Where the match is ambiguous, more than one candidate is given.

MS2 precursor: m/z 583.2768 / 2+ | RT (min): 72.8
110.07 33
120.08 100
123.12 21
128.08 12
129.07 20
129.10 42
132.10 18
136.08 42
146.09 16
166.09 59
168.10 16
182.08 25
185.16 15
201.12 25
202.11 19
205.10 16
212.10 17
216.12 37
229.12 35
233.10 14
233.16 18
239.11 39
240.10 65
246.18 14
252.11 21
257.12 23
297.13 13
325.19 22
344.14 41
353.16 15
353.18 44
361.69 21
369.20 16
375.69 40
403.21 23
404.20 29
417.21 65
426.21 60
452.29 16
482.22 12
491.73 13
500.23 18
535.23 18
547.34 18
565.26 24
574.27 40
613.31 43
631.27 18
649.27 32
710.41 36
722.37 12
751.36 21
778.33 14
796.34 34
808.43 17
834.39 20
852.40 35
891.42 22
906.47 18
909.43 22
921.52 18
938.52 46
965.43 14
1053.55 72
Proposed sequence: QQLFNHTMF (0.99)
Formula: C53H76N14O14S; Intensity explained: 48%; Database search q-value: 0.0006; Measured neutral mass: 1164.539 Da
Assigned peaks:
110.07,imm(H)
120.08,imm(F)
166.09,y1
205.10,int TM-CO
233.10,int TM
239.11,b2-H2O
240.10,b2-NH3
252.11,int NH
257.12,b2
297.13,y2
353.16,int NHT
353.18,b3-NH3
375.69,b6-H2O^2
426.21,b7-H2O^2
491.73,b8-H2O^2
500.23,int FNHT
535.23,y4
574.27,precursor-H2O^2
613.31,b5-H2O
631.27,y5-H2O
649.27,y5
751.36,b6-NH3
778.33,y6-H2O
796.34,y6
852.40,b7-NH3
891.42,y7-H2O
909.43,y7
Probable second peptide in the scan: IDDLYSTIKV, 2+, precursor 583.82. Ions: b2 229.12, y2 246.18, b3 344.14, y5 547.34, y6 710.41, y8 938.52, y9 1053.55

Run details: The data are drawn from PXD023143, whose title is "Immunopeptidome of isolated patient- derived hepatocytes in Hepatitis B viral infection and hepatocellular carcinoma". Source organism: Homo sapiens. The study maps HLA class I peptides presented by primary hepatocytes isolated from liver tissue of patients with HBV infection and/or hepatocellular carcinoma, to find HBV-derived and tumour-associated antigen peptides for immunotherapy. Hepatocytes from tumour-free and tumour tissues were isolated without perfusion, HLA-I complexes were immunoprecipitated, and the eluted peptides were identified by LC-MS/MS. The sample: extract: HLA-I bound peptides (immunoprecipitation). Measurement was carried out with no protease digestion. Setup: Orbitrap Fusion Lumos, HCD.